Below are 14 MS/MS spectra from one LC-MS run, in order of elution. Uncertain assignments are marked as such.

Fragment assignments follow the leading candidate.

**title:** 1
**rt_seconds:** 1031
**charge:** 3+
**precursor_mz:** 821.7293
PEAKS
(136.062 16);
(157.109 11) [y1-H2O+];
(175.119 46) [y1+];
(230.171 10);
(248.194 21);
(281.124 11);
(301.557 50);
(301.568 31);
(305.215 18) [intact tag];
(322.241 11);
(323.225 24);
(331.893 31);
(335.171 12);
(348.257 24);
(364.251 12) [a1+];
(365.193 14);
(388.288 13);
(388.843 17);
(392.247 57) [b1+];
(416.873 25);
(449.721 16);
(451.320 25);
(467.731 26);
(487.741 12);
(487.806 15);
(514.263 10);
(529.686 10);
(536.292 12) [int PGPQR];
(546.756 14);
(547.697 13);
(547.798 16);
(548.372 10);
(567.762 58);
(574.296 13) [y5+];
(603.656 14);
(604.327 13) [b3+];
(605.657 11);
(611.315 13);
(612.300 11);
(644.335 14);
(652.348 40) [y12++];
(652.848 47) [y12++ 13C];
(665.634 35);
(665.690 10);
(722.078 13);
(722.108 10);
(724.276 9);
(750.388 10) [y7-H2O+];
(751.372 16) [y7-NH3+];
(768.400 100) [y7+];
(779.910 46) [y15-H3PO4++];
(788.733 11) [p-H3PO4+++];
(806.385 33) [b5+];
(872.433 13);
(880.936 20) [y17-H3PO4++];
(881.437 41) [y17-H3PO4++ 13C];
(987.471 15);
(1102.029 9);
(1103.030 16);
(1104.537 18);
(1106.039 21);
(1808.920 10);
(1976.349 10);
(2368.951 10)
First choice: [TMTpro]-SPDSDS[Phospho]VSPGPQRPPPSSQR with an M+1 precursor (confidence 75%) or [TMTpro]-SPDSDSVS[Phospho]PGPQRPPPSSQR with an M+1 precursor (confidence 15%)
Neutral mass: 2462.166 Da (M+1 peak)

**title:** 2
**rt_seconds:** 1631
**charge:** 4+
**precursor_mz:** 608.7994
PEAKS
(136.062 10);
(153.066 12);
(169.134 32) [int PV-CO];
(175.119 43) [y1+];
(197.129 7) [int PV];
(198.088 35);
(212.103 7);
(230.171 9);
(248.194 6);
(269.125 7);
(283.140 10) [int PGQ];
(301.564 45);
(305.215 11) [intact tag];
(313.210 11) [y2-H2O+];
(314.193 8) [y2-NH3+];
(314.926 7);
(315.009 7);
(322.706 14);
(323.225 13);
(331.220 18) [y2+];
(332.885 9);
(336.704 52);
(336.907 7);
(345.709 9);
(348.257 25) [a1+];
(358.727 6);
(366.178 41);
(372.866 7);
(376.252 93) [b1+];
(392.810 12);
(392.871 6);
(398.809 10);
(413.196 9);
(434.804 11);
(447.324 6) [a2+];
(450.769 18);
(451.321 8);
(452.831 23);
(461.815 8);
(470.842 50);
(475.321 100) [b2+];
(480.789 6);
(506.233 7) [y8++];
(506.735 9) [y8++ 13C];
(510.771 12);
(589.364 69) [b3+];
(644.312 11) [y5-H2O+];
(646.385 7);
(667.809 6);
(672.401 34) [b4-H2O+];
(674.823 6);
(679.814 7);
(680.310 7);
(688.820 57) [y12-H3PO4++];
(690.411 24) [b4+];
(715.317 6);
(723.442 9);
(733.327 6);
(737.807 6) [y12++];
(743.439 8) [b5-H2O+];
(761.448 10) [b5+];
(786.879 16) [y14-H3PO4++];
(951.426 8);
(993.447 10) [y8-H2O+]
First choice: [TMTpro]-AVNTAPVPGQT[Phospho]PHDESDRR with an M+1 precursor (confidence 85%) or [TMTpro]-AVNTAPVPGQTPHDES[Phospho]DRR with an M+1 precursor (confidence 15%)
Explained intensity: 54%
Neutral mass: 2431.168 Da (M+1 peak)

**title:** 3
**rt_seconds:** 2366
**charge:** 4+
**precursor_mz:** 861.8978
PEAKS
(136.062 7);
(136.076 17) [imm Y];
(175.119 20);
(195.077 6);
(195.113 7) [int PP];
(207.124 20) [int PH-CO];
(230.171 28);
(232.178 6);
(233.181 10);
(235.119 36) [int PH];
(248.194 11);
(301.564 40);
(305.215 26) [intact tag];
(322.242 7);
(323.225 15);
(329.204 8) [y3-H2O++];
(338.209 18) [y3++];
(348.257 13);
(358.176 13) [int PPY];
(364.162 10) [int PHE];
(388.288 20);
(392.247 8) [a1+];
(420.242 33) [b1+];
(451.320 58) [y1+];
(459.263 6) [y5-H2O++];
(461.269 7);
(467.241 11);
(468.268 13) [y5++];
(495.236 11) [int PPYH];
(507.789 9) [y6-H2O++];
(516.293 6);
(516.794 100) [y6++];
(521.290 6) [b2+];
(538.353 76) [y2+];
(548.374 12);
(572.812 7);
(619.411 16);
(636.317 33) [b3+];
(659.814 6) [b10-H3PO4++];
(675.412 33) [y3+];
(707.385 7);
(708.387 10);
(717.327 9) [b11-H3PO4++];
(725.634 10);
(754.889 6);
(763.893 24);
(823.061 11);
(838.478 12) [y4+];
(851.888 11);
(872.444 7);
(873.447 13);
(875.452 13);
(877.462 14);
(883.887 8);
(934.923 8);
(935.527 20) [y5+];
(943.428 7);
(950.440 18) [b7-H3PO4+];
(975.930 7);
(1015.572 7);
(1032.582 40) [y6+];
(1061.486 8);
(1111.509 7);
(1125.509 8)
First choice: [TMTpro]-DTDSTGS[Phospho]PDRDGM[Oxidation]QPSPHEPPYHSK[TMTpro] with an M+2 precursor (confidence 55%) or [TMTpro]-DTDS[Phospho]TGSPDRDGM[Oxidation]QPSPHEPPYHSK[TMTpro] with an M+2 precursor (confidence 25%) or [TMTpro]-DTDST[Phospho]GSPDRDGM[Oxidation]QPSPHEPPYHSK[TMTpro] with an M+2 precursor (confidence 10%)
Neutral mass: 3443.562 Da (M+2 peak)

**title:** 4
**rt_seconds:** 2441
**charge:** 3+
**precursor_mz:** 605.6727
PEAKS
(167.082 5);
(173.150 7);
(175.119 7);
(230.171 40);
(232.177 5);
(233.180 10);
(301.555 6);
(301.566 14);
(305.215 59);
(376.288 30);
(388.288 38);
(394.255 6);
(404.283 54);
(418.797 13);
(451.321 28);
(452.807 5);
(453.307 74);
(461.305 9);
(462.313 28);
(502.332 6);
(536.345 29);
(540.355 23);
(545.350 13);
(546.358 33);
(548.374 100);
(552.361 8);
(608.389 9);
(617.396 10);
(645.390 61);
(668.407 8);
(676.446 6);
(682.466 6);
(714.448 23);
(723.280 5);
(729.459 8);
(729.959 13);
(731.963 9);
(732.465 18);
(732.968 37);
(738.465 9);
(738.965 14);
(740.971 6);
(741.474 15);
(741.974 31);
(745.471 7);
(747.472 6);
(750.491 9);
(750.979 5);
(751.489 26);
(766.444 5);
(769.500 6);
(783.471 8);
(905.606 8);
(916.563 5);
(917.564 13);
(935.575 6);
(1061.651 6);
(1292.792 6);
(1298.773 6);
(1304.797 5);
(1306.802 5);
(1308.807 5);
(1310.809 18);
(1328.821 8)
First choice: unassigned
Neutral mass: 1813.996 Da

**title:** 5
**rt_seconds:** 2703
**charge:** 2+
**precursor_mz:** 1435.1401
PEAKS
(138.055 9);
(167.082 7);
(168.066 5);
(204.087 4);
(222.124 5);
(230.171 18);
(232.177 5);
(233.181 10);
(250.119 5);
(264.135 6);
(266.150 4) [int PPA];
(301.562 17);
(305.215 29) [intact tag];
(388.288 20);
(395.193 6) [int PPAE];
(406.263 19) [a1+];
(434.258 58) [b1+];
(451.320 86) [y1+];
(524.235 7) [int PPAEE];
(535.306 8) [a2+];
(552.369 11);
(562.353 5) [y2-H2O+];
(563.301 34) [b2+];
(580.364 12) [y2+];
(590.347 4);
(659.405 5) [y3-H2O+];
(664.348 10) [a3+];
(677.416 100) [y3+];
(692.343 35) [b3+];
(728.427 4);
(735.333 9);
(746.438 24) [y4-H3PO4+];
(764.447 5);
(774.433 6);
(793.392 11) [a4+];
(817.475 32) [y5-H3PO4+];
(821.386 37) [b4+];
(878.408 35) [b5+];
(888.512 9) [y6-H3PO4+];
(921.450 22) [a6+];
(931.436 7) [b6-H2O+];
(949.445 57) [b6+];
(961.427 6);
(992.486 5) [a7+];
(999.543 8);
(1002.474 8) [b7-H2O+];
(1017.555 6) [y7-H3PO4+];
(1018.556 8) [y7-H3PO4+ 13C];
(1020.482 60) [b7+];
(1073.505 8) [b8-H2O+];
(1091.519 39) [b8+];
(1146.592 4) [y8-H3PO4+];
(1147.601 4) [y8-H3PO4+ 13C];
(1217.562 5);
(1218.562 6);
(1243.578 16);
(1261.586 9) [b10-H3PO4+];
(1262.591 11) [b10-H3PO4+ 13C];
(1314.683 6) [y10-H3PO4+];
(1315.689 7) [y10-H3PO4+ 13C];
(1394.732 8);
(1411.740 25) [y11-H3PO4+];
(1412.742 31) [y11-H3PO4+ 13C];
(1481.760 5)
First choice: [TMTpro]-EEEEGAAATS[Phospho]PPAEEAAS[Phospho]PEK[TMTpro] with an M+1 precursor (confidence 85%) or [TMTpro]-EEEEGAAAT[Phospho]SPPAEEAAS[Phospho]PEK[TMTpro] with an M+1 precursor (confidence 15%)
Explained intensity: 81%
Neutral mass: 2868.266 Da (M+1 peak)

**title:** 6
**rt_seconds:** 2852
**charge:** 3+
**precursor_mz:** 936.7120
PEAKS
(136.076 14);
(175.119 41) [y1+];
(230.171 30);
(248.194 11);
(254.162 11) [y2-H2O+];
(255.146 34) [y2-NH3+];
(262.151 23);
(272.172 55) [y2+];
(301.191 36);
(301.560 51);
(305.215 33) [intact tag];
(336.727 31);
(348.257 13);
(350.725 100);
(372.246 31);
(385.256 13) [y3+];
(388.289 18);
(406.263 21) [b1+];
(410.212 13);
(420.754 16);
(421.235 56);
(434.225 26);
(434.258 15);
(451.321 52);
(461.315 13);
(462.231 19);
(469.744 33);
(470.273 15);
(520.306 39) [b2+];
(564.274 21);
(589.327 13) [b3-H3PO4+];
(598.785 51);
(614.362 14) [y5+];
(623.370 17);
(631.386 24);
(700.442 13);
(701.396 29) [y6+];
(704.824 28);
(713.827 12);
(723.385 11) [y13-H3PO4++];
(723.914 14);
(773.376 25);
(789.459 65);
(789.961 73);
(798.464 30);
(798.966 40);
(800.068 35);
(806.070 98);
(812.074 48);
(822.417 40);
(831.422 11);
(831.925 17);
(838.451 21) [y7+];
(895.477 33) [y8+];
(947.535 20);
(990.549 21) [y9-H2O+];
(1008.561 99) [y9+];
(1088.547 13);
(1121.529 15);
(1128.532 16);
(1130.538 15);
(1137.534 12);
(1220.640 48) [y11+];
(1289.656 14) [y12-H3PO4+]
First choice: [TMTpro]-TNS[Phospho]S[Phospho]DS[Phospho]ERS[Phospho]PDLGHSTQIPR (confidence 90%)
Explained intensity: 29%
Neutral mass: 2807.114 Da

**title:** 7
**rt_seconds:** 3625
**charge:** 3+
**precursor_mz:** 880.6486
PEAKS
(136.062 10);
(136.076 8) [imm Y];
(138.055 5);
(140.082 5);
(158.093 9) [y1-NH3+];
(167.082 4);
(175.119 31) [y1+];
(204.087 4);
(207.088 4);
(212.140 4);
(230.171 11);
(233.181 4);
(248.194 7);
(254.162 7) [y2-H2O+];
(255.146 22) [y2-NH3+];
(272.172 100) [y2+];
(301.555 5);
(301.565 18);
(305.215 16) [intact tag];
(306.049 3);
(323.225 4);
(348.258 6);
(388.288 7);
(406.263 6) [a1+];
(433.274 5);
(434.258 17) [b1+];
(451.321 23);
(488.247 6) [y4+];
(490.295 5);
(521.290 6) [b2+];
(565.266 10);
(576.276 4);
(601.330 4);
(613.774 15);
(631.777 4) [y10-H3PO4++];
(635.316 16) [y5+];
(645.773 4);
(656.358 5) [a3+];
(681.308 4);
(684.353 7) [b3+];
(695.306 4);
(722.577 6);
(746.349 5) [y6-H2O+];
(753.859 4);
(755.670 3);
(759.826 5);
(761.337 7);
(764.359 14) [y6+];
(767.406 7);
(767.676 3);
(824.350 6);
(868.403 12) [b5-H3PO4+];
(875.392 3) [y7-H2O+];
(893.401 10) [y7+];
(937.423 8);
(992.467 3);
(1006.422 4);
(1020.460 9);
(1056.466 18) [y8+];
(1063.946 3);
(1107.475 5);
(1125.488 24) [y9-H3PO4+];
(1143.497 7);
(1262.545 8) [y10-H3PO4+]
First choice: [TMTpro]-ESYS[Phospho]DS[Phospho]M[Oxidation]HS[Phospho]YEEFSEPR (confidence 95%)
Explained intensity: 58%
Neutral mass: 2638.924 Da

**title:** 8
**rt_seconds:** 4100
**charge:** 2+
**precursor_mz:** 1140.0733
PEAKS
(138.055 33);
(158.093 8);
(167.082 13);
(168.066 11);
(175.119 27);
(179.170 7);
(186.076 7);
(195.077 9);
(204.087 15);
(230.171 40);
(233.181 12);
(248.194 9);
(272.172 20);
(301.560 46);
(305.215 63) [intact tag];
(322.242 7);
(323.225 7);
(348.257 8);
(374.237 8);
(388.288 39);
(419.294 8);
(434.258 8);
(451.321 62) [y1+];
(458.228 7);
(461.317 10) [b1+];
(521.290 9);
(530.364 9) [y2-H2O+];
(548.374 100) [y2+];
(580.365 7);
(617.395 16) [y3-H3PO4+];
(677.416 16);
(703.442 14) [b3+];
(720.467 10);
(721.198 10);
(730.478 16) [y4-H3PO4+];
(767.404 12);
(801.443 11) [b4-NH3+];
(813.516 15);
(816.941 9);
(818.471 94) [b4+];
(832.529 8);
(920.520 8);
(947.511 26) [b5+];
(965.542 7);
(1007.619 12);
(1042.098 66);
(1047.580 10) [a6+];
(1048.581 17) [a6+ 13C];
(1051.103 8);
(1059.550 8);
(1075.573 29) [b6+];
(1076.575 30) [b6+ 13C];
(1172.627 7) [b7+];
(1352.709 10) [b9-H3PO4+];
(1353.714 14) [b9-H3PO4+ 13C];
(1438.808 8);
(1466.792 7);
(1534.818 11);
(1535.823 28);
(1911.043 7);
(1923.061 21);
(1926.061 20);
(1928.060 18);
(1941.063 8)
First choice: [TMTpro]-RLEDEQPPT[Phospho]LS[Phospho]PK[TMTpro] with an M+1 precursor (confidence 99%)
Explained intensity: 44%
Neutral mass: 2278.132 Da (M+1 peak)

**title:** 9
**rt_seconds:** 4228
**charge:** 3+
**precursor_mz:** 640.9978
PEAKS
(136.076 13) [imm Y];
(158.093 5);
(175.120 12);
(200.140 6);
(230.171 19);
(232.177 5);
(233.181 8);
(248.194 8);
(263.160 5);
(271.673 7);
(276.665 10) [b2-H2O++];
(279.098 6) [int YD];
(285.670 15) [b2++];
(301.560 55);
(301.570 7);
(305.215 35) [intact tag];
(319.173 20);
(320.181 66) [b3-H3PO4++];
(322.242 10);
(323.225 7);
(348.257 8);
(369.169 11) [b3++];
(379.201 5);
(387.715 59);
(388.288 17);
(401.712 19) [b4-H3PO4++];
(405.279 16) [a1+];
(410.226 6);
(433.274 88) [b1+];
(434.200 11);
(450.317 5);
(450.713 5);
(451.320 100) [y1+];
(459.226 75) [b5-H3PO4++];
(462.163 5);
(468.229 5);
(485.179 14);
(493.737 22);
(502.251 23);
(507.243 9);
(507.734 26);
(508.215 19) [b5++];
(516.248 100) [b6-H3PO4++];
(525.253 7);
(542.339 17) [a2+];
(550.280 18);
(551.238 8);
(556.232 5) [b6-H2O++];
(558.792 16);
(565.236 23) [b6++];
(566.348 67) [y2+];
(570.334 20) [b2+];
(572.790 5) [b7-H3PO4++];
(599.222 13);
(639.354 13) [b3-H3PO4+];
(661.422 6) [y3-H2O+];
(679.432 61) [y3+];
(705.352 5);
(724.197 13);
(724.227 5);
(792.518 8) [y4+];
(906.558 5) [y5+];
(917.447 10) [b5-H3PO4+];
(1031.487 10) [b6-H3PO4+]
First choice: [TMTpro]-QHS[Phospho]YDNILDK[TMTpro] (confidence 99%)
Explained intensity: 63%
Neutral mass: 1919.972 Da

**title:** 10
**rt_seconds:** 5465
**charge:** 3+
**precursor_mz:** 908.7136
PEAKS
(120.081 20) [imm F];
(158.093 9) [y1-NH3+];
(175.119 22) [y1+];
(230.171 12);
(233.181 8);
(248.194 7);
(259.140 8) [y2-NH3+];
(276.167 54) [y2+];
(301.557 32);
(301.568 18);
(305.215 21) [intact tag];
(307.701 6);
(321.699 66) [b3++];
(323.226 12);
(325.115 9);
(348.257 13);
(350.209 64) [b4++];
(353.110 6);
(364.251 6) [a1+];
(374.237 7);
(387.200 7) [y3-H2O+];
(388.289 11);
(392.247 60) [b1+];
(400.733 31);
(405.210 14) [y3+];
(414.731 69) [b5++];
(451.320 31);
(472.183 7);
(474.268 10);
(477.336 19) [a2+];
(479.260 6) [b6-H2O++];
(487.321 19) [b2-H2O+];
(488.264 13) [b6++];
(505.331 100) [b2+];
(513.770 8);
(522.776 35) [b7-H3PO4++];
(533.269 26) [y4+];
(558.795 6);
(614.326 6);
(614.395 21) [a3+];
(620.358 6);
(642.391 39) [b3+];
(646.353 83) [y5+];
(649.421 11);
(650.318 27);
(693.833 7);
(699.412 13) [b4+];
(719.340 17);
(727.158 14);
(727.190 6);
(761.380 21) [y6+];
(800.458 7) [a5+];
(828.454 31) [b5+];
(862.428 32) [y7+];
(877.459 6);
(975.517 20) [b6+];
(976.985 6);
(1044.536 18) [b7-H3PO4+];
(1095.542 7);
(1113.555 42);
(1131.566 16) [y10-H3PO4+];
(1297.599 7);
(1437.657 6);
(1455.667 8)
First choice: [TMTpro]-SLHGEFS[Phospho]AS[Phospho]DS[Phospho]SLTDIQETR (confidence 60%) or [TMTpro]-SLHGEFS[Phospho]AS[Phospho]DSS[Phospho]LTDIQETR (confidence 20%) or [TMTpro]-SLHGEFS[Phospho]AS[Phospho]DSSLT[Phospho]DIQETR (confidence 5%)
Neutral mass: 2723.119 Da

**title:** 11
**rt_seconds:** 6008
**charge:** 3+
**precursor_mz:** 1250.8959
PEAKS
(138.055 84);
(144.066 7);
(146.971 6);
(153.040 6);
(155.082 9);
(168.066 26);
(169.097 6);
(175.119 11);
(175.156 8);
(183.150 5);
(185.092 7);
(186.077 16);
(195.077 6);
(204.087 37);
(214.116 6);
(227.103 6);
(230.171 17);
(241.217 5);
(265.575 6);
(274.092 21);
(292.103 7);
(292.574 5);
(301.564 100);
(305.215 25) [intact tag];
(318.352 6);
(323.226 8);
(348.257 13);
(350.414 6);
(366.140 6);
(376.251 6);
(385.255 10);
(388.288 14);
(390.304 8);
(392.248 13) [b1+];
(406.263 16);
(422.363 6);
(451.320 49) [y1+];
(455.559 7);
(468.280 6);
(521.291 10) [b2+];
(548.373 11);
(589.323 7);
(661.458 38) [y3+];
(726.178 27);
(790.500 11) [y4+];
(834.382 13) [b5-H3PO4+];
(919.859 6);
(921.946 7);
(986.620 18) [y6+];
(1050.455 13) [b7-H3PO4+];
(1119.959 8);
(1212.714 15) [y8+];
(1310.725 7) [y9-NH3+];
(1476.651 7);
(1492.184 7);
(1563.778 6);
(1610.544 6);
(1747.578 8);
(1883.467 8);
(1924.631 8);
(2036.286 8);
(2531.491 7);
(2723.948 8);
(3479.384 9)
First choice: [TMTpro]-SEES[Phospho]DTDTS[Phospho]ERQDDSYIDPEPVEPLK[TMTpro] with an M+1 precursor (confidence 20%) or [TMTpro]-SEES[Phospho]DTDTSERQDDS[Phospho]YIDPEPVEPLK[TMTpro] with an M+1 precursor (confidence 20%) or [TMTpro]-SEES[Phospho]DTDTSERQDDSY[Phospho]IDPEPVEPLK[TMTpro] with an M+1 precursor (confidence 20%) or [TMTpro]-SEES[Phospho]DTDT[Phospho]SERQDDSYIDPEPVEPLK[TMTpro] with an M+1 precursor (confidence 15%) or other (confidence 25%)
Neutral mass: 3749.666 Da (M+1 peak)

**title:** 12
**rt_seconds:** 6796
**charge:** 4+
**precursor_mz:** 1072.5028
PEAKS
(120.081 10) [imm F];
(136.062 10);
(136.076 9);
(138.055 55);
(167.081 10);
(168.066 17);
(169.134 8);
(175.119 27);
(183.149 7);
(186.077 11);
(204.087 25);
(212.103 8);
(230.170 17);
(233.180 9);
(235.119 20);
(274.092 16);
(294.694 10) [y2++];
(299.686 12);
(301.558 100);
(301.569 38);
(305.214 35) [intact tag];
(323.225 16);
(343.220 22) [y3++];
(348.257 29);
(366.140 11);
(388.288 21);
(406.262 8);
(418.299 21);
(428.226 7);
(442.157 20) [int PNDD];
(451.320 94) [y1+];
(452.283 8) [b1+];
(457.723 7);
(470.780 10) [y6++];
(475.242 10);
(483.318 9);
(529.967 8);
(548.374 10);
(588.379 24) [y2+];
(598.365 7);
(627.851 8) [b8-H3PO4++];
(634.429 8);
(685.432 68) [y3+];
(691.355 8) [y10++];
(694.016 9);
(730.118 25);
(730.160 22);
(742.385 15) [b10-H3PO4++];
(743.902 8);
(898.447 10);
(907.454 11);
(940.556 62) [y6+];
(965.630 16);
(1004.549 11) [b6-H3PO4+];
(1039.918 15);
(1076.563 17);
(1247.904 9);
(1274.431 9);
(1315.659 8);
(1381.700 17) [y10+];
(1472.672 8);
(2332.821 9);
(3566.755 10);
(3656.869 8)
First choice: [TMTpro]-FRT[Phospho]PSELHNDNFS[Phospho]LSTIAEGSHPNDDPSAPHK[TMTpro] with an M+1 precursor (confidence 20%) or [TMTpro]-FRT[Phospho]PSELHNDNFSLS[Phospho]TIAEGSHPNDDPSAPHK[TMTpro] with an M+1 precursor (confidence 20%) or [TMTpro]-FRT[Phospho]PSELHNDNFSLSTIAEGS[Phospho]HPNDDPSAPHK[TMTpro] with an M+1 precursor (confidence 10%) or [TMTpro]-FRT[Phospho]PSELHNDNFSLST[Phospho]IAEGSHPNDDPSAPHK[TMTpro] with an M+1 precursor (confidence 10%) or other (confidence 40%)
Neutral mass: 4285.982 Da (M+1 peak)

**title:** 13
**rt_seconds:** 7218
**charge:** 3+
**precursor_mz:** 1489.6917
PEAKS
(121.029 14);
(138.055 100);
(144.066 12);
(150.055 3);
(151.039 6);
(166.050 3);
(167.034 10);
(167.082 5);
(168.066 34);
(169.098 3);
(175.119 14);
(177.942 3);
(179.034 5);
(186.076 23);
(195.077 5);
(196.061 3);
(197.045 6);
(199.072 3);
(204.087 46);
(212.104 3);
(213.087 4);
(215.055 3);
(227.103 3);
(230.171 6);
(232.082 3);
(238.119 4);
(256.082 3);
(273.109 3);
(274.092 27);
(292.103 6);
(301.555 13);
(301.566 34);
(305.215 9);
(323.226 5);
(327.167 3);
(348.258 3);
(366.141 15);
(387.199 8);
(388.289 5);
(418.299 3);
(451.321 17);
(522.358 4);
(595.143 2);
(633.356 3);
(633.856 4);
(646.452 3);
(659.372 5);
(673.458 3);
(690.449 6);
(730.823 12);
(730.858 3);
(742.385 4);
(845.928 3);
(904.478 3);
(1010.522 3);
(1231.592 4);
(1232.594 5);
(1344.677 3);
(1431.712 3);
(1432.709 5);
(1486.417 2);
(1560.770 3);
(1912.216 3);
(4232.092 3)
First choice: no peptide assigned
Neutral mass: 4466.053 Da

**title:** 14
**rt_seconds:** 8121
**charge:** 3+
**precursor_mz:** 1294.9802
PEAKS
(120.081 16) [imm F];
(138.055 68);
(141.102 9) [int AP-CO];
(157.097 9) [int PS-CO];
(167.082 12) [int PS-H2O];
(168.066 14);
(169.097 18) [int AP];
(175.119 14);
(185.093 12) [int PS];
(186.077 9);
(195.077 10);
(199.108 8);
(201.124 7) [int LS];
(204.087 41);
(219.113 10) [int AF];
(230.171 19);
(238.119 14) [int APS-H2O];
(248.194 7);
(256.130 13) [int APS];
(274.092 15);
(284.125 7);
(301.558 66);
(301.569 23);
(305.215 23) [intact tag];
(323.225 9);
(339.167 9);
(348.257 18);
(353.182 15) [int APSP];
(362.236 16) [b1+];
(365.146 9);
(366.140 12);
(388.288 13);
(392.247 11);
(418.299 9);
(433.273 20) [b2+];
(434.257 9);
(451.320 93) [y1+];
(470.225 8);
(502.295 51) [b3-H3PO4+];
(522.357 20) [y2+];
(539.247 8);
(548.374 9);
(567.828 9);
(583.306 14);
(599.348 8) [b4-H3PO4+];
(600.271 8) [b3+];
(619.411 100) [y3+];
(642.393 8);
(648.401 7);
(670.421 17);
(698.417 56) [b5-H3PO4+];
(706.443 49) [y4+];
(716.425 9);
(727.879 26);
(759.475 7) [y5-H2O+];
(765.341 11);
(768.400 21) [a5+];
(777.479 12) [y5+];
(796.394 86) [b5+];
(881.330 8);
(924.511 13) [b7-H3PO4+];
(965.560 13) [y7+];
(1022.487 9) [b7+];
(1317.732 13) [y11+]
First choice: [TMTpro]-GAS[Phospho]PVPESS[Phospho]LTADLLSVDAFAAPSPASTASPAK[TMTpro] with an M+2 precursor (confidence 25%) or [TMTpro]-GAS[Phospho]PVPES[Phospho]SLTADLLSVDAFAAPSPASTASPAK[TMTpro] with an M+2 precursor (confidence 25%) or [TMTpro]-GAS[Phospho]PVPESSLTADLLS[Phospho]VDAFAAPSPASTASPAK[TMTpro] with an M+2 precursor (confidence 20%) or [TMTpro]-GAS[Phospho]PVPESSLT[Phospho]ADLLSVDAFAAPSPASTASPAK[TMTpro] with an M+2 precursor (confidence 15%) or other (confidence 15%)
Neutral mass: 3881.919 Da (M+2 peak)

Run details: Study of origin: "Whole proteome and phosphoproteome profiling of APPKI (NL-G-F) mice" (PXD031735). organism=Mus musculus. Brains lysed, digested, labeled with 16 TMT tags and pooled; basic pH RP fractionation, 95% phosphopeptide enrichment and 5% whole proteome; nano-LC 2.5 h (proteome) or 4 h (phospho) gradient on Q Exactive HF. Recorded for this sample: material: brain. Digested with trypsin. Acquisition details: instrument Q Exactive HF, fragmentation HCD.